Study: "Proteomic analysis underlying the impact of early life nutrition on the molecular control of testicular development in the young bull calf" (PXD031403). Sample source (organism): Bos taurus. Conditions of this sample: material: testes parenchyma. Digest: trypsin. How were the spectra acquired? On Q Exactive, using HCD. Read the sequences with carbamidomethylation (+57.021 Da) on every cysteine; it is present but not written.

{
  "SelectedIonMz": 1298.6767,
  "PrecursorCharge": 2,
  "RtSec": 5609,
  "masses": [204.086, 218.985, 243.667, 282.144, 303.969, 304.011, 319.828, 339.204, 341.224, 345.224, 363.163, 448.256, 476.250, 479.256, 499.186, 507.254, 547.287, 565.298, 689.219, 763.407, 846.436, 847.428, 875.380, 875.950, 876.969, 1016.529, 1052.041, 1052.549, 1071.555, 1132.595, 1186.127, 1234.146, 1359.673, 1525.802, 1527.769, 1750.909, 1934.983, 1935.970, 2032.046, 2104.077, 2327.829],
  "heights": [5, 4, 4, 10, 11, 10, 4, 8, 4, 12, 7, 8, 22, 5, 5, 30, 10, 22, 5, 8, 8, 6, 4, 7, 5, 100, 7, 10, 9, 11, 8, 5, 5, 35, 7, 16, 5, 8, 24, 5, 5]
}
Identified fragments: 1016.53 y20 2+ | 1525.80 y14 | 507.25 internal PPSPGA | 2032.05 y20 | 565.30 b6 | 476.25 b5-H2O | 1750.91 y17 | 345.22 y3 | 1132.60 y10 | 547.29 b6-H2O | 282.14 internal PPS | 1052.55 y21 2+ iso1 | 1071.56 b12 | 846.44 b9 | 763.41 y14 2+ | 339.20 internal PGLA | 875.95 y17 2+ | 363.16 b4-H2O | 1052.04 y21 2+ | 1934.98 y19 | 1234.15 y25 2+
Putative IDs:
1. EPPGLAPPSPGAPPQAPDLLYADGLR [90%]
Molecular formula: C118H182N30O36
Monoisotopic mass: 2595.3333 Da
Intensity explained: 76%
Observed mass: 2595.339 Da
Peptide ends: one end was not made by the enzyme
Order not fixed by the main ion series: P2-L5, P8-S9, P10-A12, P13-A16, P17-D23, G24-R26